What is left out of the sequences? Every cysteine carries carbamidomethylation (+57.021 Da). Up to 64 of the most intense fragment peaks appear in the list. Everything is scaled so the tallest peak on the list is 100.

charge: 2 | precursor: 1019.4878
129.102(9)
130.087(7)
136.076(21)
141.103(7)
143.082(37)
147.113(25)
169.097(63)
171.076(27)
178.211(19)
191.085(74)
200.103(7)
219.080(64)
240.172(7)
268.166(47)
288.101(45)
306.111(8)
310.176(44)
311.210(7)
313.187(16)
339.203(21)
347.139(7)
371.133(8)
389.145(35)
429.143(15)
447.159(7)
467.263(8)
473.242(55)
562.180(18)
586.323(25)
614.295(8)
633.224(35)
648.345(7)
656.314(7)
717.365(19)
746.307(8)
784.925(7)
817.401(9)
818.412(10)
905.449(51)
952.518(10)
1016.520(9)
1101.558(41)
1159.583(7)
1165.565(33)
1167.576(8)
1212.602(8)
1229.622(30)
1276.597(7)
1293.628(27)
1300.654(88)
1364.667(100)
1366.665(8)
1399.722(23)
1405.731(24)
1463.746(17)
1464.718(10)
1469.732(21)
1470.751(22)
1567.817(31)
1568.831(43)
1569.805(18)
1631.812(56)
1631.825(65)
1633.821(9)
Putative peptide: SMSTPAVAQM[+15.9949]LSTMLYYK, probability 99%
Monoisotopic mass: 2036.9621 Da; Mass error: -0.5 ppm; Explained intensity: 70%; Cleavages seen: 14 of 17; Residues whose order the peaks leave open: S1-M2, P5-A6, M10-L11
Interpreted peaks: 129.102: y1-18, 130.087: y1-17, 136.076: immonium Y, 141.103: PA-28 internal, 147.113: y1, 169.097: PA internal, 191.085: a2, 200.103: AQ internal, 219.080: b2, 268.166: PAV internal, 288.101: b3-18, 306.111: b3, 310.176: y2, 339.203: PAVA internal, 347.139: AQM[+15.9949] internal, 389.145: b4-18, 467.263: PAVAQ internal, 473.242: y3, 586.323: y4, 614.295: PAVAQM[+15.9949] internal, 656.314: b7-18, 717.365: y5, 818.412: y6, 905.449: y7, 1165.565: y9, 1229.622: y10-64, 1276.597: y10-17, 1293.628: y10, 1300.654: y11-64, 1364.667: y11, 1399.722: y12-64, 1463.746: y12, 1567.817: y14-64, 1568.831: y14-64 iso1, 1631.812: y14

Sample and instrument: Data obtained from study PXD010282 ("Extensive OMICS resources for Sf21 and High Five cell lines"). The study's record names Spodoptera frugiperda and Trichoplusia ni. Sample details: strain: High Five; material: cells; extract: tryptic peptides, high pH reversed-phase prefractionated; method: MaxQuant Andromeda peak list, HCD FTMS. enzyme=trypsin. Processing: isotope clusters collapsed and converted to charge 1; other peaks left as measured.